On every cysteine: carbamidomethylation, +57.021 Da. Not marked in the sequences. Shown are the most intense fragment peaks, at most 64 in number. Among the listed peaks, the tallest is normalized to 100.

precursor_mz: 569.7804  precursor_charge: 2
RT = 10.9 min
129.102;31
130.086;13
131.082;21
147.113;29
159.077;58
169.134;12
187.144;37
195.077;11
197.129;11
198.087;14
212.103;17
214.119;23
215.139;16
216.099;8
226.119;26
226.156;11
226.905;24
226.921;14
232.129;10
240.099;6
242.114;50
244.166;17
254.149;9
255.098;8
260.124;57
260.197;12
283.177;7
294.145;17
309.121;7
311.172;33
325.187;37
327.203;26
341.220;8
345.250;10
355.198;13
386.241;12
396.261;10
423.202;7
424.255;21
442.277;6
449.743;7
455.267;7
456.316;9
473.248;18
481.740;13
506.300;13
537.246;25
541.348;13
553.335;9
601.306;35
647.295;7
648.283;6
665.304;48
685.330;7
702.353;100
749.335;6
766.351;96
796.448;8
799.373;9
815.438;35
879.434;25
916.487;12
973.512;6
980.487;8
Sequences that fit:
  TGTLTQNRM[Oxidation]T [firm, 99%]
Modifications: oxidation on M9 | Formula: C44H79N15O18S | Calculated mass: 1137.5448 Da | Cleavages seen: 6 of 9 | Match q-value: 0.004 | Neutral mass: 1137.546 Da | Peptide ends: one end was not made by the enzyme | Order taken from the database: T1-G2, R8-T10
Peak annotations: 131.08 -> a2, 159.08 -> b2, 232.13 -> a3, 242.11 -> b3-H2O, 260.12 -> b3, 355.20 -> b4-H2O, 423.20 -> y3, 473.25 -> y4-CH4SO, 481.74 -> y8-H2O++, 537.25 -> y4, 601.31 -> y5-CH4SO, 647.30 -> y5-H2O, 648.28 -> y5-NH3, 665.30 -> y5, 702.35 -> y6-CH4SO, 766.35 -> y6, 815.44 -> y7-CH4SO, 879.43 -> y7, 916.49 -> y8-CH4SO, 973.51 -> y9-CH4SO, 980.49 -> y8

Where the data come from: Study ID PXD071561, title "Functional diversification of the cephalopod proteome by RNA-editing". The sample is from Doryteuthis pealeii. Cleavage enzyme: trypsin. Mass spectrometer Orbitrap Exploris 480, fragmentation HCD.